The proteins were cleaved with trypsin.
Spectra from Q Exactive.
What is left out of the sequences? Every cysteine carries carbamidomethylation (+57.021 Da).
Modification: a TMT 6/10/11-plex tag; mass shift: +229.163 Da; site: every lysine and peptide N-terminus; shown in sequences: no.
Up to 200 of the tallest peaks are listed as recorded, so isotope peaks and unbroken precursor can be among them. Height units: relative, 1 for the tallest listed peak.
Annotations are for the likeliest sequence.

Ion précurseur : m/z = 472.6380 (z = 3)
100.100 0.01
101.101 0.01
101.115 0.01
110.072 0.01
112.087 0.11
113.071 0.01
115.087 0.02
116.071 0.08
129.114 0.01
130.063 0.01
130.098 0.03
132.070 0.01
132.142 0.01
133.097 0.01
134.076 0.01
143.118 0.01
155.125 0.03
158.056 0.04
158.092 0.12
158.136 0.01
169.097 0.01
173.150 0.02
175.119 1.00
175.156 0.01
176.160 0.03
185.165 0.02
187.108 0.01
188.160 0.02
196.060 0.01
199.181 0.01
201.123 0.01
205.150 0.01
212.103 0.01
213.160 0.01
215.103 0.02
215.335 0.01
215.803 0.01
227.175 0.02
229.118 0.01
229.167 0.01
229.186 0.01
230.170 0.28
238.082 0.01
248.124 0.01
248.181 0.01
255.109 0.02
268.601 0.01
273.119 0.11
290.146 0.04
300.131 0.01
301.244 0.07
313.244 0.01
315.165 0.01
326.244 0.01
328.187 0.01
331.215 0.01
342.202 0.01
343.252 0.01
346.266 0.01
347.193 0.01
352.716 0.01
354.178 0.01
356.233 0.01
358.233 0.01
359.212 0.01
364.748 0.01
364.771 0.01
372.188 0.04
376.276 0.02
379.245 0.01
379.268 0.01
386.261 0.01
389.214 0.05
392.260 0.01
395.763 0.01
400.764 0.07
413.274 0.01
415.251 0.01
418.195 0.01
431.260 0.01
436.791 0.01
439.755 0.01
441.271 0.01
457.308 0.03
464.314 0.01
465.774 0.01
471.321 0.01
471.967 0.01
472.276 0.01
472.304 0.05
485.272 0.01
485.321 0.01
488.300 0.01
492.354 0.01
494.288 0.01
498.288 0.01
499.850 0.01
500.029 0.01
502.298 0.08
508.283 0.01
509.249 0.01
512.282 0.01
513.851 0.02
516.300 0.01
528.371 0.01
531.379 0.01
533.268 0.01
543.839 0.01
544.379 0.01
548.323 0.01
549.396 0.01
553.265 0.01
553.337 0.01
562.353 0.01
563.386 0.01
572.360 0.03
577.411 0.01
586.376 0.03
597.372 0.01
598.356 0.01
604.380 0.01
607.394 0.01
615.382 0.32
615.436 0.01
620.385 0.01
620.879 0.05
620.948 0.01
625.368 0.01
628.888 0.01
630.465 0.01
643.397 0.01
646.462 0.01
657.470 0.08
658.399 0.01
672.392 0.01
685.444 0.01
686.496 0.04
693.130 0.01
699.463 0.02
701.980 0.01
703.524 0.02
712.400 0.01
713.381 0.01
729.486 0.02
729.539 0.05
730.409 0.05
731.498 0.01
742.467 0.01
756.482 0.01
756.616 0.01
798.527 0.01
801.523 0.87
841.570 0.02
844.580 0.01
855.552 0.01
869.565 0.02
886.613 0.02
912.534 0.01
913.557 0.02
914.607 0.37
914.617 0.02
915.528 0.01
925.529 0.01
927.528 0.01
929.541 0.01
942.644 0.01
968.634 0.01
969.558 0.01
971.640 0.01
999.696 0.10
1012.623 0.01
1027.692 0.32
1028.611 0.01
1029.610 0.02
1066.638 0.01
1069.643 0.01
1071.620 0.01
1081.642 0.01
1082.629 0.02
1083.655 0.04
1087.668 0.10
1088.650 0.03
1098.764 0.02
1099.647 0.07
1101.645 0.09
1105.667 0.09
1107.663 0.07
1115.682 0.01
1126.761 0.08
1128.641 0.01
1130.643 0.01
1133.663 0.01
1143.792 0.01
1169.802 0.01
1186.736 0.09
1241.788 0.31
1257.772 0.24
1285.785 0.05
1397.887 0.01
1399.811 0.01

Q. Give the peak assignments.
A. 112.087: imm R-NH3; 129.114: imm R; 158.092: y1-NH3; 175.119: y1; 185.165: internal IV-CO; 187.108: internal VD-CO; 199.181: internal II-CO; 201.123: internal DI-CO; 213.160: internal IV; 215.103: internal VD; 227.175: internal II; 229.118: internal DI; 230.170: whole tag; 273.119: y2-NH3; 290.146: y2; 301.244: a1; 326.244: internal IIV; 328.187: internal IVD; 342.202: internal DII; 372.188: y3-NH3; 389.214: y3; 392.260: b3-H2O^2; 441.271: internal DIIV; 485.272: y4-NH3; 502.298: y4; 586.376: internal KDI; 597.372: y5-H2O; 598.356: y5-NH3; 615.382: y5; 686.496: b2; 699.463: internal KDII; 712.400: y6-H2O; 713.381: y6-NH3; 730.409: y6; 801.523: b3; 886.613: a4; 914.607: b4; 999.696: a5; 1027.692: b5; 1087.668: y7; 1098.764: a6; 1126.761: b6; 1241.788: b7

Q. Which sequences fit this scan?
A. VKDIIVDR - very strong

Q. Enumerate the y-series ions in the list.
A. y1, y2, y3, y4, y5, y6 and y7.

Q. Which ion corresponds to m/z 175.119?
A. The ion y1 accounts for m/z 175.119: the last residue (R), charge 1+.

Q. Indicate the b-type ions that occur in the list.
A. b2, b3, b4, b5, b6 and b7.